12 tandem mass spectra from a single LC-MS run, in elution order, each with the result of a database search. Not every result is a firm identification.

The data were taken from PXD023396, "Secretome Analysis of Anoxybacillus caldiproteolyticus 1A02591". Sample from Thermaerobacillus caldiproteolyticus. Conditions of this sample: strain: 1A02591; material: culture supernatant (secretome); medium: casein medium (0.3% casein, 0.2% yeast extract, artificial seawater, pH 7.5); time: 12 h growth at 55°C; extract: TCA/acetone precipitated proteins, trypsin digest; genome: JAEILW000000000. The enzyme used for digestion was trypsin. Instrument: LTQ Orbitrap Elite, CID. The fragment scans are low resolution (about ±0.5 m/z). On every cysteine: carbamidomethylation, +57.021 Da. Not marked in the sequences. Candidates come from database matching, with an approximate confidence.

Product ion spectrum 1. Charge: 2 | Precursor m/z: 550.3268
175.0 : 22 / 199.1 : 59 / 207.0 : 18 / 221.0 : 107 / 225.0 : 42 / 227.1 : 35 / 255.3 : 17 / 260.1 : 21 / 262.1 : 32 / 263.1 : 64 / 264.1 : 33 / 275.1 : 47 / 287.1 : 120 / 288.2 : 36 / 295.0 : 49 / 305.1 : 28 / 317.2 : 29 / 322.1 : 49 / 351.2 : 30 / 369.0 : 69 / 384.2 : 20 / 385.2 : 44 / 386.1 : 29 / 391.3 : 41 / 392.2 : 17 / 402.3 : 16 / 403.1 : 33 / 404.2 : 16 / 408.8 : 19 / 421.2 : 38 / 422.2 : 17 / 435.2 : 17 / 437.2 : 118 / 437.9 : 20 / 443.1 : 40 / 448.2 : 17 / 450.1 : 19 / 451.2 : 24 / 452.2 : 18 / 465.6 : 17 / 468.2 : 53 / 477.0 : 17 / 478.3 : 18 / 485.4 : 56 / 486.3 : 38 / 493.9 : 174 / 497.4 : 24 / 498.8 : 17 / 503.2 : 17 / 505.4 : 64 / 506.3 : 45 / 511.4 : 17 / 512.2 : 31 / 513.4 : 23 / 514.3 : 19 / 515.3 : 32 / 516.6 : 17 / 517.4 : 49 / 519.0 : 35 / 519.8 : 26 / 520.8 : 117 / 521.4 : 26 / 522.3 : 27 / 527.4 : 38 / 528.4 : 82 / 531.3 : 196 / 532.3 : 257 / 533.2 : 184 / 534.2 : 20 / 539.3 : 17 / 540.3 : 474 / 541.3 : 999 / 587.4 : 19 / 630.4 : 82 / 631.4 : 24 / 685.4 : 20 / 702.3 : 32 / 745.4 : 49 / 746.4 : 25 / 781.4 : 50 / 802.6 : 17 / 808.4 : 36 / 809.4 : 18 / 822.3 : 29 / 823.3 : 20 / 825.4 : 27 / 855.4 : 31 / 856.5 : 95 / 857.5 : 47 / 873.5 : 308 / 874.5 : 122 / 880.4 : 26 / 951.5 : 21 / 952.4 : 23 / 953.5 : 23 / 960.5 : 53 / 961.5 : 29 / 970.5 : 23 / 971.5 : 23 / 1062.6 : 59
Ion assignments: 275.1 = y2+ +KK, 517.4 = y4+ +IE, 702.3 = y6+ +GQ, 873.5 = y8+ +GN, 493.9 = y9++ +L, 227.1 = b2+ +IL, 825.4 = b8+, 953.5 = b9+ +K, 685.4 = y6-NH3+, 855.4 = y8-H2O+, 856.5 = y8-NH3+, 808.4 = b8-NH3+, 199.1 = a2+, 437.2 = b5-H2O+ or y8++, 541.3 = prec-H2O++, 809.4 = b8-NH3+ 13C, 857.5 = y8-NH3+ 13C, 874.5 = y8+ 13C
Top candidate: ILGNGQIEKK
Chance of being right: 95%
Formula: C48H86N14O15
Error: -0.6 ppm
Share of listed intensity explained: 37%
Protein match: Large ribosomal subunit protein uL15 (rplO, A0A7W0C158)
Organism: Thermaerobacillus caldiproteolyticus

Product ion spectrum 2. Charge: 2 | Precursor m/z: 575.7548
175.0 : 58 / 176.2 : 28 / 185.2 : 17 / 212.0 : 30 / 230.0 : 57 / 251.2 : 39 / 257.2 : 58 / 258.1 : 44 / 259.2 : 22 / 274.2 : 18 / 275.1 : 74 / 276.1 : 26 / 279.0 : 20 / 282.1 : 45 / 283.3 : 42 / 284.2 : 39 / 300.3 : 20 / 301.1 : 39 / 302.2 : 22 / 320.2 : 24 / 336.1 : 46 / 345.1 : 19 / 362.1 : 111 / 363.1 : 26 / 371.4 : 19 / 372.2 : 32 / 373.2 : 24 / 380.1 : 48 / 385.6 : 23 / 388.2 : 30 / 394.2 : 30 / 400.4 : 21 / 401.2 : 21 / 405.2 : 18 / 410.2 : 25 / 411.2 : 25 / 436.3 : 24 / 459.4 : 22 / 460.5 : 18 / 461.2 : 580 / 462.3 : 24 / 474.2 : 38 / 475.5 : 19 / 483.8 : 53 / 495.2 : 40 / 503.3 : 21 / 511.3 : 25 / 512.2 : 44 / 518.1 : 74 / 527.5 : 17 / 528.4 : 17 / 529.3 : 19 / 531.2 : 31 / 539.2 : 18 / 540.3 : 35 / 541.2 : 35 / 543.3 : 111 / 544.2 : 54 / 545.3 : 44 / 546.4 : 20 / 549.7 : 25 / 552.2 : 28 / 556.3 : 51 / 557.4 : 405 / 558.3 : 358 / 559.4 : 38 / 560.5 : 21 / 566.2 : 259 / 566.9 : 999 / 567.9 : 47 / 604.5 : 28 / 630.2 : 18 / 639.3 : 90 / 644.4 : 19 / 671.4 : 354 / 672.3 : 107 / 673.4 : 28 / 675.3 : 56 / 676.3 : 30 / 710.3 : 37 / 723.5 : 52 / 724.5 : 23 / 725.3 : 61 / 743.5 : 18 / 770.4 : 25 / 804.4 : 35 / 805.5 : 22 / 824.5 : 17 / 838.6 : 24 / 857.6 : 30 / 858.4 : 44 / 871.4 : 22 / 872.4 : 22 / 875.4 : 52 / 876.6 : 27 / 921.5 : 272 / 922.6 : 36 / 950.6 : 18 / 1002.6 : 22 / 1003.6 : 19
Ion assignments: 552.2 = y4+, 639.3 = y5+ +S, 710.3 = y6+ +A, 921.5 = y8+ +PN, 461.2 = y8++, 230.0 = b2+ +DN, 512.2 = b5+ +PNA, 875.4 = b8+ +SFE, 495.2 = b5-NH3+, 858.4 = b8-NH3+, 566.9 = prec-H2O++, 876.6 = b8+ 13C, 922.6 = y8+ 13C
Top candidate: DNPNASFEEK
Chance of being right: 98%
Formula: C48H71N13O20
Error: +1.1 ppm
Share of listed intensity explained: 36%
Protein match: Glyoxylase-like metal-dependent hydrolase (Beta-lactamase superfamily II) (HNR31_002097, A0A7V9Z7D7)
Organism: Thermaerobacillus caldiproteolyticus

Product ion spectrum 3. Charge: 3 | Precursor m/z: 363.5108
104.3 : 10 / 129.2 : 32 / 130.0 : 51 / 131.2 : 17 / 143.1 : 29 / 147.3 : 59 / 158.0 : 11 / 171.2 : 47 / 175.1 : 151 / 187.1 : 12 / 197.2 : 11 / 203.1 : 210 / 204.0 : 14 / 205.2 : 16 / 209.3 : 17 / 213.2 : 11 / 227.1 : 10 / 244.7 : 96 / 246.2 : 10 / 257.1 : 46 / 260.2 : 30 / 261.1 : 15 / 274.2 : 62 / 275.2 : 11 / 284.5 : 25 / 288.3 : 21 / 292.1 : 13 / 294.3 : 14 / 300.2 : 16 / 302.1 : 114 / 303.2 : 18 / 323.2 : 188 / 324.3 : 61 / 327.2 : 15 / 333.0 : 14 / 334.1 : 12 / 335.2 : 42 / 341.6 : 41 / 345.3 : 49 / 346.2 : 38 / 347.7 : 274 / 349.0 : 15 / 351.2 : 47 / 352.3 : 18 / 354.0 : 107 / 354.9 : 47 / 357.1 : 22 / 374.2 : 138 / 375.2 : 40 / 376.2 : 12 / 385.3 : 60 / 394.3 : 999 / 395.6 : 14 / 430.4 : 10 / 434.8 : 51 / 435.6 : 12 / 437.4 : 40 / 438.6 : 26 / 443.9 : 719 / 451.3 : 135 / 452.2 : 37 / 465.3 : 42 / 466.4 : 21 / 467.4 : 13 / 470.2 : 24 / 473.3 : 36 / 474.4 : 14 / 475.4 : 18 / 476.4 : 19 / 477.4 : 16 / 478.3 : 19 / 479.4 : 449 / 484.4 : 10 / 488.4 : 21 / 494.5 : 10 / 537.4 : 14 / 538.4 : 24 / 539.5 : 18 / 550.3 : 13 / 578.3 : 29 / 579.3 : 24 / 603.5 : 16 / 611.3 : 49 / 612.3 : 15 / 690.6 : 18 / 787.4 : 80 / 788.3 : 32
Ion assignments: no ion series assigned
Top candidate: unidentified

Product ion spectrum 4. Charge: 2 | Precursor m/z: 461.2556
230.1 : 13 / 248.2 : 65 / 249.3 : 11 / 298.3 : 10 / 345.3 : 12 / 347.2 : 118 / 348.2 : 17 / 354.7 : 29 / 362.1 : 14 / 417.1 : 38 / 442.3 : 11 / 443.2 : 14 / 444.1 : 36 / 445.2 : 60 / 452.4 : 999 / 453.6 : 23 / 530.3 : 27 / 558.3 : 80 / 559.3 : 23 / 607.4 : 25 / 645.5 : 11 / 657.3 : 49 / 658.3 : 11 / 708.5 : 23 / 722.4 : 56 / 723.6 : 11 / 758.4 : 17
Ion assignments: 248.2 = y2+ +TK, 347.2 = y3+ +V, 607.4 = y5+ +FI, 722.4 = y6+ +D, 444.1 = b4-H2O+, 445.2 = b4-NH3+, 558.3 = b5-NH3+, 657.3 = b6-NH3+, 452.4 = prec-H2O++, 559.3 = b5-NH3+ 13C, 658.3 = b6-NH3+ 13C, 723.6 = y6+ 13C
Top candidate: QADFIVTK
Chance of being right: 85%
Formula: C42H68N10O13
Error: -0.1 ppm
Share of listed intensity explained: 85%
Protein match: Uncharacterized protein (HNR31_000667, A0A7V9Z4S7)
Organism: Thermaerobacillus caldiproteolyticus

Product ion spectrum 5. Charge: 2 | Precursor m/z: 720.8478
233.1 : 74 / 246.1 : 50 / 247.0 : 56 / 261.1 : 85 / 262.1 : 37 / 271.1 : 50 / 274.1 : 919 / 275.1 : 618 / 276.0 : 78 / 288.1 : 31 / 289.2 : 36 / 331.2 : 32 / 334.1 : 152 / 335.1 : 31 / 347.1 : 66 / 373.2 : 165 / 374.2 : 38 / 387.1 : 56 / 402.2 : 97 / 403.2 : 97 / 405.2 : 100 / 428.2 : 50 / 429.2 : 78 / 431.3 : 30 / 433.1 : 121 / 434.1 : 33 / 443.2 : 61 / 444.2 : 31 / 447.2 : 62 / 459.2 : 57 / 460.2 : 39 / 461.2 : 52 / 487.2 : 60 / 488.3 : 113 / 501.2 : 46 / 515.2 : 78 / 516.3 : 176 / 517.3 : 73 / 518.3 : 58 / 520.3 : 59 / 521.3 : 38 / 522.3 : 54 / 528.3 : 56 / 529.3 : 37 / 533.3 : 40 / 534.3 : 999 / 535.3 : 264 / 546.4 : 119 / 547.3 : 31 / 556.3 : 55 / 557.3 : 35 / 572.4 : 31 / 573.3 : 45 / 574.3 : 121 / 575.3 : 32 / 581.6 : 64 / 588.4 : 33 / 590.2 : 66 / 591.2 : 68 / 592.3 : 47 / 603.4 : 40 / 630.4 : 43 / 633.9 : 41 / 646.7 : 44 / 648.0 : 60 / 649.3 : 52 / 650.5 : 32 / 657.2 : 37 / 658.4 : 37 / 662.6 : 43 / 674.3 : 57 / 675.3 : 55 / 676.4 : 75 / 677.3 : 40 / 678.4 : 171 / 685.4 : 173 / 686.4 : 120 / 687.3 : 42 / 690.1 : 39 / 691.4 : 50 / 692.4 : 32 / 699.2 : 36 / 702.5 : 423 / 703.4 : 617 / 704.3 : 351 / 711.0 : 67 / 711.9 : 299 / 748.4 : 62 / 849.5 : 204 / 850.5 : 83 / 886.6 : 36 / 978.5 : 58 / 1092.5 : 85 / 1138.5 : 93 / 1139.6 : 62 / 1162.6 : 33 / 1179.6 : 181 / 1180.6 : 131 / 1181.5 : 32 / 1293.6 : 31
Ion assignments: no ion series assigned
Top candidate: unknown

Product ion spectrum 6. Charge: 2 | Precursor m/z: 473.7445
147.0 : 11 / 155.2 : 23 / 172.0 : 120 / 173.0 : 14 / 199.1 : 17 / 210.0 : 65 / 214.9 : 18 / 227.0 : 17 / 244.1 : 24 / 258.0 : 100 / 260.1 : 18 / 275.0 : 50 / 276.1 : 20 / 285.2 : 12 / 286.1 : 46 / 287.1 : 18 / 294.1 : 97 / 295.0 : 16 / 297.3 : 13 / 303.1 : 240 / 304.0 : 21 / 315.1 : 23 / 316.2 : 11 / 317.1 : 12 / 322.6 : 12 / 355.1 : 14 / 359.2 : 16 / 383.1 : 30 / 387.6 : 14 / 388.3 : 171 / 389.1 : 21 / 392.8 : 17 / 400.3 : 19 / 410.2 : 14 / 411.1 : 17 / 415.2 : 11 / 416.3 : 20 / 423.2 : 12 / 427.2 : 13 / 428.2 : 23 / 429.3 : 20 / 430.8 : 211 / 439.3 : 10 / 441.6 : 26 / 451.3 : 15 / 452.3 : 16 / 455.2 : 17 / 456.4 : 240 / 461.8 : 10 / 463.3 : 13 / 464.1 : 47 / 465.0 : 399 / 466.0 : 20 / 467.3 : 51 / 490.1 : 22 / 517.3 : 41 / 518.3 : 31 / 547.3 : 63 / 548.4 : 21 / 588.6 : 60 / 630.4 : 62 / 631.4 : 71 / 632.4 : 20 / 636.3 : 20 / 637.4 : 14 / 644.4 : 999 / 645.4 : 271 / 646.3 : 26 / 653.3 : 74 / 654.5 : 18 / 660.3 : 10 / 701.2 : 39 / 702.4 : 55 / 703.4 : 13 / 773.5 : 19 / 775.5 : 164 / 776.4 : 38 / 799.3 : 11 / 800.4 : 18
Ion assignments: 294.1 = y2+ +FK, 547.3 = y5+ +PGV, 644.4 = y6+ +P, 775.5 = y7+ +M, 388.3 = y7++, 172.0 = b2+ +GN, 303.1 = b3+ +M, 653.3 = b7+, 155.2 = b2-NH3+, 286.1 = b3-NH3+, 383.1 = b4-NH3+, 636.3 = b7-NH3+, 275.0 = a3+, 465.0 = prec-H2O++, 548.4 = y5+ 13C, 645.4 = y6+ 13C, 654.5 = b7+ 13C, 776.4 = y7+ 13C
Top candidate: GNMPPGVFK
Chance of being right: 90%
Formula: C43H67N11O11S
Error: +0.2 ppm
Share of listed intensity explained: 60%
Protein match: Menaquinol:cytochrome c reductase cytochrome c subunit (HNR31_001823, A0A7W0BYY7)
Organism: Thermaerobacillus caldiproteolyticus

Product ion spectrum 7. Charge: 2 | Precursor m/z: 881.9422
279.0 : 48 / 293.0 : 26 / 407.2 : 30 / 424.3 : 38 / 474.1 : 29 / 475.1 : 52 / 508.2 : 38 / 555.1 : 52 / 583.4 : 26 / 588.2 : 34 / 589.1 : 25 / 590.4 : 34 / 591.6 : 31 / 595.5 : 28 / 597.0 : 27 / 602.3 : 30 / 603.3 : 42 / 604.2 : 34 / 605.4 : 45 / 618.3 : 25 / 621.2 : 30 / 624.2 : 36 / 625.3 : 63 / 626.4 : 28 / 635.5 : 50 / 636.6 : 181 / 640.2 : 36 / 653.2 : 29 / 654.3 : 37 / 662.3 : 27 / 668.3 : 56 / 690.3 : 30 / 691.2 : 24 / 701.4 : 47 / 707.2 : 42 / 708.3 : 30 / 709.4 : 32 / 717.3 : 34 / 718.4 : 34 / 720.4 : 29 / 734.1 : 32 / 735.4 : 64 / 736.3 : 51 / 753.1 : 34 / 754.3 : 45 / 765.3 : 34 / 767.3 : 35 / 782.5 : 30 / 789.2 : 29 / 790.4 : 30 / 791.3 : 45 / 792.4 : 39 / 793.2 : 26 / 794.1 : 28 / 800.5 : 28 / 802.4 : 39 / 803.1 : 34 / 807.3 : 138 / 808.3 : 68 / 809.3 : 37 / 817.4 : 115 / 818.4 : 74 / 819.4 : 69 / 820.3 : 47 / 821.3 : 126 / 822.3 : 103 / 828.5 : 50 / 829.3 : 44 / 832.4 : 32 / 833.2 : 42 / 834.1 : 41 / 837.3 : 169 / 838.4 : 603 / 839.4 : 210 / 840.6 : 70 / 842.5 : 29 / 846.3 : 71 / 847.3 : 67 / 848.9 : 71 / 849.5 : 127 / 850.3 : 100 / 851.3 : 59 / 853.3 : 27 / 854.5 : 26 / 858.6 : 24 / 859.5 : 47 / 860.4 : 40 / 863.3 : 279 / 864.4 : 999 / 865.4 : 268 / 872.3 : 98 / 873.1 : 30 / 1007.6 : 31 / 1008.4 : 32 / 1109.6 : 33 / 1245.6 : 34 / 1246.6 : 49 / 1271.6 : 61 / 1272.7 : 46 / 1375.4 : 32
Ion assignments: no ion series assigned
Top candidate: not identified

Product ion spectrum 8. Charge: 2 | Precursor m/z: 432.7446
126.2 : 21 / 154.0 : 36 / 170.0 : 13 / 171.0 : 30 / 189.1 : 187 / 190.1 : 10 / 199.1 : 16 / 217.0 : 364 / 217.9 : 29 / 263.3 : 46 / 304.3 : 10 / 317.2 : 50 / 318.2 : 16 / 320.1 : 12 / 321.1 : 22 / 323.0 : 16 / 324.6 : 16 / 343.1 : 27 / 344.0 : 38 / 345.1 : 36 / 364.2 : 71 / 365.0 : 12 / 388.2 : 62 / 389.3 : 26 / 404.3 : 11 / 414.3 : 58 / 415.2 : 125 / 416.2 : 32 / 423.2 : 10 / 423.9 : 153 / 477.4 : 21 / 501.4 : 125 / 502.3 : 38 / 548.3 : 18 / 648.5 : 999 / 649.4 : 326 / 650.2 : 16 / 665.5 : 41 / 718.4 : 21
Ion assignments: 317.2 = y3+ +GLK, 718.4 = b7+, 423.9 = prec-H2O++
Top candidate: VFSDVGLK
Chance of being right: 45%

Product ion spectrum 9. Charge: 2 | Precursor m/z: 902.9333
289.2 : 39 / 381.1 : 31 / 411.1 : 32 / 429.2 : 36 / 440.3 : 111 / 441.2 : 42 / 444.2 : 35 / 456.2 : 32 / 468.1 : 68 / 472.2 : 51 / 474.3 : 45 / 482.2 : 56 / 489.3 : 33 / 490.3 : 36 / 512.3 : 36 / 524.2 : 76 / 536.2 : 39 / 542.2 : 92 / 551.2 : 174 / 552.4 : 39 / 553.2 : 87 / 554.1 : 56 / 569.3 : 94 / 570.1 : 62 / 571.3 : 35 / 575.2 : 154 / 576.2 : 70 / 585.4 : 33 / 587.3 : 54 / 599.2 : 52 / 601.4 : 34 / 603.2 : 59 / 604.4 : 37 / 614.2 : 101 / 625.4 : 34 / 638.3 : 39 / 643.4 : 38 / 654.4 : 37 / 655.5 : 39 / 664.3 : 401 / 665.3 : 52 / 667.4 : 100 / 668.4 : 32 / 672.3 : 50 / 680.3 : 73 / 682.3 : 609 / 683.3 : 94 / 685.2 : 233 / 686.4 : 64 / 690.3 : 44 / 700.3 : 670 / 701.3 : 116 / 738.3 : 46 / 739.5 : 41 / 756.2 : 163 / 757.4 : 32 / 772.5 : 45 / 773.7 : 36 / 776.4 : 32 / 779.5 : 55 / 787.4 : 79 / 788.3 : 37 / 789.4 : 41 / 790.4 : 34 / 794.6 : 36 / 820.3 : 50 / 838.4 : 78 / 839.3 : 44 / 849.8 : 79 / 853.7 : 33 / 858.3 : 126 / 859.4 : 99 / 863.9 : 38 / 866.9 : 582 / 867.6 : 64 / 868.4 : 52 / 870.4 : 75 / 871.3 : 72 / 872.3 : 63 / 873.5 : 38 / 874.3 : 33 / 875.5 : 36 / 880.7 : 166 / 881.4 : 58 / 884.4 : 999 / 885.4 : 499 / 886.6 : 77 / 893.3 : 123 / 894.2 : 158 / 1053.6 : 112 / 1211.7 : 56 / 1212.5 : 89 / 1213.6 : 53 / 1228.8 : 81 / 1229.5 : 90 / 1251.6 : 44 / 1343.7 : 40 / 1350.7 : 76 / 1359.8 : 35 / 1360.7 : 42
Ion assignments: no ion series assigned
Top candidate: none found

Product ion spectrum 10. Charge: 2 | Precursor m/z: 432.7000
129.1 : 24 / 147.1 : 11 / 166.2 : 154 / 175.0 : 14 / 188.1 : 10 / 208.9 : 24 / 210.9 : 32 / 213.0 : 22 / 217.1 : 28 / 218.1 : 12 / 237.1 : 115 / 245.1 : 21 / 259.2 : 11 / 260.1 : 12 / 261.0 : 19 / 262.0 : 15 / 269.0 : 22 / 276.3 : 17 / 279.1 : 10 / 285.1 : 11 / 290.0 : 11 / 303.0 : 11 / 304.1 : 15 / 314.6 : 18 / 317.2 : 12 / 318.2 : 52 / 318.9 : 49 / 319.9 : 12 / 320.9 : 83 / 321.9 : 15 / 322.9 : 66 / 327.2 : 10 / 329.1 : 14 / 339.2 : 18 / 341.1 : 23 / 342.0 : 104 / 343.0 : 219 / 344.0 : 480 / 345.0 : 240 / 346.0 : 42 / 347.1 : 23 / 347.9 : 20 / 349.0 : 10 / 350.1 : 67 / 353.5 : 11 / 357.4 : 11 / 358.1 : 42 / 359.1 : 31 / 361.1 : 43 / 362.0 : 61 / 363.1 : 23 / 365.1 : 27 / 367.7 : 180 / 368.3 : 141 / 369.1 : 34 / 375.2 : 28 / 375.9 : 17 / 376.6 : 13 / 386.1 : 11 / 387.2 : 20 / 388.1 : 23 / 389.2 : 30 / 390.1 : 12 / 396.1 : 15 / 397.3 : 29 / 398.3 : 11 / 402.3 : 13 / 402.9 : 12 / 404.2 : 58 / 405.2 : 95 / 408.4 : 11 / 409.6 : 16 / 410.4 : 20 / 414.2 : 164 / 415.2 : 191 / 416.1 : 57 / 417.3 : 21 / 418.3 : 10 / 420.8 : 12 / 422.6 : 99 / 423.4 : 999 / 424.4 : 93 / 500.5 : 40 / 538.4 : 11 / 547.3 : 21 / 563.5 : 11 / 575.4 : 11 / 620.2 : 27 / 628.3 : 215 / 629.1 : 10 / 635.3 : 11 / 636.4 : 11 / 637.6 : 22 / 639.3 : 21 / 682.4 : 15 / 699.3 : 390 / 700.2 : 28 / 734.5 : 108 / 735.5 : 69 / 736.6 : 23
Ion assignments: 405.2 = y3+ +EEK, 129.1 = y1-H2O+, 213.0 = b2-NH3+, 423.4 = prec-H2O++
Top candidate: TKDDEEK
Chance of being right: 35%

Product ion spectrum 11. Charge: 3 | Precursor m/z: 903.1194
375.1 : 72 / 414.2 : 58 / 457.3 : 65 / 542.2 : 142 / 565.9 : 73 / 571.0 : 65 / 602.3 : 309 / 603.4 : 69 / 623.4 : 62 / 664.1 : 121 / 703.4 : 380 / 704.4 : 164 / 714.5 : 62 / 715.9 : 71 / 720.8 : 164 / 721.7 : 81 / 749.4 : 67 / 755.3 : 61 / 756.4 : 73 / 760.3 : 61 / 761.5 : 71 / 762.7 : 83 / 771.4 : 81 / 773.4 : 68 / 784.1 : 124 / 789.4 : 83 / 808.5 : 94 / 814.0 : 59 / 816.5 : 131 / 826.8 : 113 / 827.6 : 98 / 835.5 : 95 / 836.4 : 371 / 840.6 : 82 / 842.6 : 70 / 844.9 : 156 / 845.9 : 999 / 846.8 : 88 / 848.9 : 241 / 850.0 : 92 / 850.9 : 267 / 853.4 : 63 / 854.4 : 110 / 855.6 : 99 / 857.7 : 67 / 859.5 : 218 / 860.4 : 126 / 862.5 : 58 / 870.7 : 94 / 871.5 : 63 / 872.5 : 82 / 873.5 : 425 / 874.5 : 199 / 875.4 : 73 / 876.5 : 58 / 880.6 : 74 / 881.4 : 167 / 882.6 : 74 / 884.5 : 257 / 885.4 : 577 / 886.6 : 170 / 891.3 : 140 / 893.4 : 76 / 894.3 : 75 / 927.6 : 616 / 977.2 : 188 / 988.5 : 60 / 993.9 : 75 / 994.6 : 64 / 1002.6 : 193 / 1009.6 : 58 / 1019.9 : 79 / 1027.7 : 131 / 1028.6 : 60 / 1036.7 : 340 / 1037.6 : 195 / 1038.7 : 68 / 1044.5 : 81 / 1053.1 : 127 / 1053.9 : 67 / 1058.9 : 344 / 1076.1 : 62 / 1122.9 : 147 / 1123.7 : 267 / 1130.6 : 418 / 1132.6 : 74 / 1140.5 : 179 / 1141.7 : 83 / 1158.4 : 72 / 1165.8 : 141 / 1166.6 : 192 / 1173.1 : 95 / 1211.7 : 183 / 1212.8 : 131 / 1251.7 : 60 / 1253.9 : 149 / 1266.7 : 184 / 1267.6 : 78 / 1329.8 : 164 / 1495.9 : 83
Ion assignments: no ion series assigned
Top candidate: unassigned

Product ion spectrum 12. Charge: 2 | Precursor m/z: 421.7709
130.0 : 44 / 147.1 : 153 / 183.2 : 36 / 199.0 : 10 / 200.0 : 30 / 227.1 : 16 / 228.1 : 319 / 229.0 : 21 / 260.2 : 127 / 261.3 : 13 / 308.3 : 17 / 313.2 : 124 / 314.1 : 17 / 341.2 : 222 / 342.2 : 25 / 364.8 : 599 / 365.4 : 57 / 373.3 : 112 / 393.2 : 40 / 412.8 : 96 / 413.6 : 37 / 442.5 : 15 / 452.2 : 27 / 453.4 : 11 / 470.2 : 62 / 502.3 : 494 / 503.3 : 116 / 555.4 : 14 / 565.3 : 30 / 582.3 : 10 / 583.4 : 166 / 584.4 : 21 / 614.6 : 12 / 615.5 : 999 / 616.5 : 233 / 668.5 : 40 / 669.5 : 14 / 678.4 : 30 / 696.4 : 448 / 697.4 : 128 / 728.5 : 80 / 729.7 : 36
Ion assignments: 147.1 = y1+ +K, 260.2 = y2+ +I, 373.3 = y3+ +L, 342.2 = b3+ +DII, 470.2 = b4+ +Q, 583.4 = b5+ +L, 696.4 = b6+ +I, 130.0 = y1-NH3+, 452.2 = b4-H2O+, 565.3 = b5-H2O+, 678.4 = b6-H2O+, 668.5 = a6+, 412.8 = prec-H2O++, 453.4 = b4-H2O+ 13C, 584.4 = b5+ 13C, 697.4 = b6+ 13C
Top candidate: DIIQLIK
Chance of being right: 55%
Alternatives: EVLQLIK - 15%
Another sequence also explains some of the peaks.